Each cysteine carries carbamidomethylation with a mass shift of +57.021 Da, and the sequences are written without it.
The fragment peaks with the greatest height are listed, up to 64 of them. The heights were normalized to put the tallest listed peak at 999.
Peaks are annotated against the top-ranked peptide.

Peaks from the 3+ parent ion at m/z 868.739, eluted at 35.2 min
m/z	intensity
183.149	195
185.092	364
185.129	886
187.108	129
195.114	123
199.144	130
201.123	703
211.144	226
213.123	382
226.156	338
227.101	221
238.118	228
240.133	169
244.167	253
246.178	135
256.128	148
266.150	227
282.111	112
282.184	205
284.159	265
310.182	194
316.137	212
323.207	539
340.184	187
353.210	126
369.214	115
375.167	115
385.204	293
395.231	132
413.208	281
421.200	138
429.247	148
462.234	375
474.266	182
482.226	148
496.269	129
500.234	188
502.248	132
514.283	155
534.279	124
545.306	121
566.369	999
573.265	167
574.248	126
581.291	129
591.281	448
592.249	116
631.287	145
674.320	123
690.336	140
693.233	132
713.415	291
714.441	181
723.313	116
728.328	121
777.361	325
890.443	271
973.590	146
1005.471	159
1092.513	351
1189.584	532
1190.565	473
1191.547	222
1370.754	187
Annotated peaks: no ion series assigned
Candidate: unidentified

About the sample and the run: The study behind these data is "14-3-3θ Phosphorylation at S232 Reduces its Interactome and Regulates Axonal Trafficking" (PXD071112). organism=Mus musculus. Experimental condition: material: cerebral cortex; genotype: 14-3-3θ S232A knock-in; sex: male; time: 3 months of age; extract: anti-14-3-3θ immunoprecipitation. Proteolysis: trypsin. Which instrument and fragmentation? LTQ Orbitrap Velos and HCD.